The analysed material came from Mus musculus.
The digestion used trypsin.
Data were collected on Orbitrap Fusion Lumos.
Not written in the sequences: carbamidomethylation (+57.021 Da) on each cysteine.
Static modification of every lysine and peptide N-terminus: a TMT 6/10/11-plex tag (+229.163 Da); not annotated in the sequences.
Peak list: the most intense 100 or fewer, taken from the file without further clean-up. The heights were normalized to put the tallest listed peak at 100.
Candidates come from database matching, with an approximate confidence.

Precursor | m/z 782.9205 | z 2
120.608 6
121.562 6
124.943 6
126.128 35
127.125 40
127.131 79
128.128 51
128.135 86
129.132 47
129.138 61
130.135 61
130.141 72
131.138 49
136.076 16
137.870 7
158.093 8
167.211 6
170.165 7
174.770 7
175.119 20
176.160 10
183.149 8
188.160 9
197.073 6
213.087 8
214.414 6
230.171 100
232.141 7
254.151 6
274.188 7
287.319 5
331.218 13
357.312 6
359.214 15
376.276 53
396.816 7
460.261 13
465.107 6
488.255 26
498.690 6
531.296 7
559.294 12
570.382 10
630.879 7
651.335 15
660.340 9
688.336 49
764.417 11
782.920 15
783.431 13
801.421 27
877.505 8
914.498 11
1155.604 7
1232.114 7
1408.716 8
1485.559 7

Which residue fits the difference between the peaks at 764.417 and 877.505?
The observed gap, 113.088, agrees with the residue mass of leucine or isoleucine (L/I), 113.084.

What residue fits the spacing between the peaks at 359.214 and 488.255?
The residue mass of glutamate (E) is 129.043, which matches the gap of 129.041.

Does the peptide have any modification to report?
No, none.

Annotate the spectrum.
y1 376.28
y3 651.34
y4 764.42
y5 877.51
b1 359.21
b2 488.26
b3 559.29
b4 688.34
b5 801.42
b6 914.50
a1 331.22
a2 460.26
a3 531.30
a4 660.34
p(2+) 782.92
whole tag 230.17
reporter 126.13
reporter 127.13
reporter 127.13
reporter 128.13
reporter 128.14
reporter 129.13
reporter 129.14
reporter 130.14
reporter 130.14
reporter 131.14

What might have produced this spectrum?
EEAEIICDK
Estimated probability: 0.99

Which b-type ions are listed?
b1, b2, b3, b4, b5 and b6.